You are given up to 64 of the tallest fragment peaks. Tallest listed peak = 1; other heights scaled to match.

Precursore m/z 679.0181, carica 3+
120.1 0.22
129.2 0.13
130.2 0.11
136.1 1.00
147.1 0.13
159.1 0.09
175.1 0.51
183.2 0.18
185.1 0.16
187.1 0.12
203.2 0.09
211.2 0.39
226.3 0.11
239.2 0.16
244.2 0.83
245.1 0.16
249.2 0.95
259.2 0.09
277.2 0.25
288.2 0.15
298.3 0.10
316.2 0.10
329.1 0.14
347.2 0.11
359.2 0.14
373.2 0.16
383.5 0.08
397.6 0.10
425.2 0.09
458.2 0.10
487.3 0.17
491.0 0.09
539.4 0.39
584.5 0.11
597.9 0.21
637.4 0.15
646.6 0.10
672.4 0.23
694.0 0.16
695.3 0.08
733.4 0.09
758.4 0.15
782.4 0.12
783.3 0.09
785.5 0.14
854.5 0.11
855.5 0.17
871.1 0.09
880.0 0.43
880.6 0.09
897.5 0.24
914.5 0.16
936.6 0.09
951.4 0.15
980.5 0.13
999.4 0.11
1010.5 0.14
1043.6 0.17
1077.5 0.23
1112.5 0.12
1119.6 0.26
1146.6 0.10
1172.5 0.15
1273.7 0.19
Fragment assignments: Imm-Y at 136.1; a2 at 249.2; y4^2 at 244.2; y1 at 175.1; y15^2 at 880.0; b2 at 277.2; y7-NH3 at 897.5; y5 at 672.4; y10 at 1273.7; y8 at 1043.6; y4 at 487.3; y7 at 914.5; b4-H2O at 373.2; y11^2 at 694.0; y10^2 at 637.4; y2 at 288.2; y9 at 1172.5; y12^2 at 758.4; y3 at 359.2; y6 at 785.5; b3-H2O at 316.2; y15-H2O^2 at 871.1; y16^2 at 936.6; b2-H2O at 259.2
Top candidate: YLGGEELTEEEIK(+57.02)QALR [0.90]
Modified residues: carbamidomethylation on K13
Formula: C88H143N23O32
Explained intensity: 54%
Bond coverage: 14 of 16
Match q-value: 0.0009
Neutral mass: 2034.032 Da
Order not shown by the fragments: G3-E5

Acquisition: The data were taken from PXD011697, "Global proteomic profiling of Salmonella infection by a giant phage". Sampled organism(s): Salmonella phage SPN3US. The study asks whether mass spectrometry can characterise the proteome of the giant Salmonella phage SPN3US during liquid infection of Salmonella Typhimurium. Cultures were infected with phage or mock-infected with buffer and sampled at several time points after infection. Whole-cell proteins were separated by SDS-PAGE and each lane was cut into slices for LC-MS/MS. Conditions of this sample: material: cells; medium: M9CA medium with glucose. Digested with trypsin. Acquisition instrument: Orbitrap Fusion Lumos. Low-resolution MS/MS; allow 0.5 m/z on fragment masses.